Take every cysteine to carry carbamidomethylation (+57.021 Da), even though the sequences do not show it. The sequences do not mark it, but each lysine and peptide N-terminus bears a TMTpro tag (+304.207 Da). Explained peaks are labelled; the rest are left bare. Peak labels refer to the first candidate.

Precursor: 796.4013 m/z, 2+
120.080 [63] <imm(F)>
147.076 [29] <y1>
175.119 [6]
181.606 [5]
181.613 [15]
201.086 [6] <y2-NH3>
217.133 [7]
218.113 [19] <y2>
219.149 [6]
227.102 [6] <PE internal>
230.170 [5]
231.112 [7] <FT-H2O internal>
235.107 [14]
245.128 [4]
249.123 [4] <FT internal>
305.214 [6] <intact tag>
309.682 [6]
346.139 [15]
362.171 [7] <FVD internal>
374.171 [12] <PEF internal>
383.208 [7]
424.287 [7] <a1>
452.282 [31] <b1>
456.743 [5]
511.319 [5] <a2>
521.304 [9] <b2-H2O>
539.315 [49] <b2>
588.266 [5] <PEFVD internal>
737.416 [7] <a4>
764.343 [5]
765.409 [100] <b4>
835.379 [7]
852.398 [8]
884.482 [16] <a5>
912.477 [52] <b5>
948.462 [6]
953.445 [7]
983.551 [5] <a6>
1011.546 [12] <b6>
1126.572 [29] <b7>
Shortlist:
#1 FSPEFVDFTAQ (0.99)
Formula: C69[13C]7H107N13[15N]2O22
Theoretical neutral mass: 1590.7891 Da
Precursor error: -0.6 ppm
Explained intensity: 79%
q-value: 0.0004
Source protein: Dual specificity mitogen-activated protein kinase kinase 3 (MAP2K3, P46734)
Residues: 294-304
Protein's organism: Homo sapiens
Order not shown by the fragments: P3-E4, F8-T9

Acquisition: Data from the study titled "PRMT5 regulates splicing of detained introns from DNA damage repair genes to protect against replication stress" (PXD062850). organism=Homo sapiens. Conditions of this sample: material: Merkel cell carcinoma cells. Digestion: trypsin. MS/MS on Orbitrap Eclipse, fragmentation by HCD.